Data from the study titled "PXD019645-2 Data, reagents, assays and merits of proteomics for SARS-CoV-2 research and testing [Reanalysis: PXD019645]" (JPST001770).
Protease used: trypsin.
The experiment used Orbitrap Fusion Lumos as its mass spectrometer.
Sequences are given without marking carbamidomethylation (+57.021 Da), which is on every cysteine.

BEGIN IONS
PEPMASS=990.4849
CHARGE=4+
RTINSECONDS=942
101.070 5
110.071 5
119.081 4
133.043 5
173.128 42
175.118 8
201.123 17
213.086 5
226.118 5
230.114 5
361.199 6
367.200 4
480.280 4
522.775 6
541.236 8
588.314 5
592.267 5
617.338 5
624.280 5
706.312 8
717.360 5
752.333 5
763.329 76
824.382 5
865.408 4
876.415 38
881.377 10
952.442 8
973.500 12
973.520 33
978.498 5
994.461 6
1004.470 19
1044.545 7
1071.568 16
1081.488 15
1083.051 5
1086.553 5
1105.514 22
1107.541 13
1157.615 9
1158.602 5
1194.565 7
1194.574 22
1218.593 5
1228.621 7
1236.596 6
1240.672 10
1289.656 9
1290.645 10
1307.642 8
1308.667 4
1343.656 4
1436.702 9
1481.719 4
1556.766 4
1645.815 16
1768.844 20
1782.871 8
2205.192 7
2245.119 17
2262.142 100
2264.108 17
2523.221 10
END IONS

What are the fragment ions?
2262.142	y21
763.329	y6
173.128	a2
876.415	y7
1194.574	b11
1105.514	y9
1004.470	y8
201.123	b2
2245.119	y21-17
1645.815	y15
1081.488	b10
1290.645	b12-17
2523.221	y23
1289.656	y11
1436.702	b13
1307.642	b12
175.118	y1
952.442	b9
706.312	y5
1782.871	y16
361.199	y2
1083.051	y20^2
101.070	immonium Q
133.043	immonium C(cam)
824.382	b8
230.114	TQ internal
617.338	PPTALH internal
592.267	y4
1218.593	y10
110.071	immonium H
480.280	PPTAL internal
367.200	PPTA internal

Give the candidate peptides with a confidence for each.
  TVEGATQHQELLETCPPTALHGALDALTQLGNCAWR - 99%

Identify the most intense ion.
You are looking at y21 at m/z 2262.142, which corresponds to the last 21 residues (PPTALHGALDALTQLGNCAWR), charge 1+.

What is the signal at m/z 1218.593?
m/z 1218.593 is due to y10, that is, the last 10 residues (LTQLGNCAWR), charge 1+.